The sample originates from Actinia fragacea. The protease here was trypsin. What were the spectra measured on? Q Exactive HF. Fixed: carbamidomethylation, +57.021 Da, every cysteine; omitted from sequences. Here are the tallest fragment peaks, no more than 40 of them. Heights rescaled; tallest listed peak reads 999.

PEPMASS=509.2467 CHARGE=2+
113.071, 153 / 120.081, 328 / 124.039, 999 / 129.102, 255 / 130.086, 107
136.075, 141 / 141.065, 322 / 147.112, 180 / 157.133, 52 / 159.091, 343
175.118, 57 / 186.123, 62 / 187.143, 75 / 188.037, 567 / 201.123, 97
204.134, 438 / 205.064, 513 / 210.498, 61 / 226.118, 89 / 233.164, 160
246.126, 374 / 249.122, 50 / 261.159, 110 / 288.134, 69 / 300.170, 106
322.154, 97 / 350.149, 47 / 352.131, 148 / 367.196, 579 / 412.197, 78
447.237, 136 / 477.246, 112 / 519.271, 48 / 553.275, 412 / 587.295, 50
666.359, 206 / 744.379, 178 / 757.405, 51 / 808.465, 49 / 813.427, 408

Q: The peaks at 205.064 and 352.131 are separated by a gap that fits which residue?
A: The peaks are 147.067 apart, matching phenylalanine (F) with residue mass 147.068.

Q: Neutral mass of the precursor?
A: It comes to 1016.479 Da, via (m/z − 1.00728) × 2.

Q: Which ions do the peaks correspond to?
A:
mz,ion
147.112,y1+
204.134,y2+
367.196,y3+
553.275,y4+
666.359,y5+
813.427,y6+
205.064,b2+
352.131,b3+
129.102,y1-H2O+
130.086,y1-NH3+
186.123,y2-H2O+
141.065,b2-CH4SO+
288.134,b3-CH4SO+
587.295,b5-CH4SO+
477.246,precursor-CH4SO++
233.164,FL-CO internal
261.159,FL internal
300.170,LW internal
322.154,WY-CO internal
350.149,WY internal
447.237,FLW internal
120.081,imm(F)
136.075,imm(Y)
159.091,imm(W)

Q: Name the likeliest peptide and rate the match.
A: GM(ox)FLWYGK
Confidence in the match: confident, 99%

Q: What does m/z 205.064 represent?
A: Assignment for m/z 205.064: b2+, i.e. the first 2 residues (GM), charge 1+.

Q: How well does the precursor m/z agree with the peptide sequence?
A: Theory gives m/z 509.2468; the error is then -0.1 ppm.

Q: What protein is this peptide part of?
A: Adseverin-like (LOC116296709, A0A6P8I6H3, Actinia tenebrosa), residues 572 to 579.